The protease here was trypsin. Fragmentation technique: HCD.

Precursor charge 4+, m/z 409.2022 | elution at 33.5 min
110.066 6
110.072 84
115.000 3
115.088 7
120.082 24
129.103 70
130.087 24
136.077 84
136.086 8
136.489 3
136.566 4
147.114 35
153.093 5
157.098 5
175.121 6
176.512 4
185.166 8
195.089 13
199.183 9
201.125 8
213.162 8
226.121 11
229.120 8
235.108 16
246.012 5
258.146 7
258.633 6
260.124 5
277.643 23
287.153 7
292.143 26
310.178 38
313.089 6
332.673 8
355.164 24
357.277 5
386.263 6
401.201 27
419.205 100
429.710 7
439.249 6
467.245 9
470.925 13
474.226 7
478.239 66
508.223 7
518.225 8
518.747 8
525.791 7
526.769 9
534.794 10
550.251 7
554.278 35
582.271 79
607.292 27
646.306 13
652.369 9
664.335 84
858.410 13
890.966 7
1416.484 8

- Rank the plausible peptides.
  DFRYPPGHPQEYK (confident, 99%)

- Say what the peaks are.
  110.072: imm. H | 120.082: imm. F | 129.103: y1-18 | 130.087: y1-17 | 136.077: imm. Y | 147.114: y1 | 195.089: internal GH | 226.121: internal PQ | 235.108: a2 | 292.143: internal PGH | 310.178: y2 | 332.673: y5^2+ | 355.164: internal PQE | 401.201: y6^2+ | 419.205: b3 | 429.710: y7^2+ | 467.245: internal FRY | 478.239: y8^2+ | 518.225: internal PQEY | 526.769: y9^2+ | 550.251: y4-17 | 554.278: a4 | 582.271: b4 | 664.335: y5 | 858.410: y7

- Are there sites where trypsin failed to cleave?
  Total missed: 1 (after R3).

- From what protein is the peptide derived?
  Anoctamin-6 (ANO6, Q4KMQ2), residues 810 to 822.

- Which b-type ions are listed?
  b3 and b4.

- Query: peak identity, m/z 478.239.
  m/z 478.239 is assigned as y8^2+, that is, the last 8 residues (PGHPQEYK), charge 2+.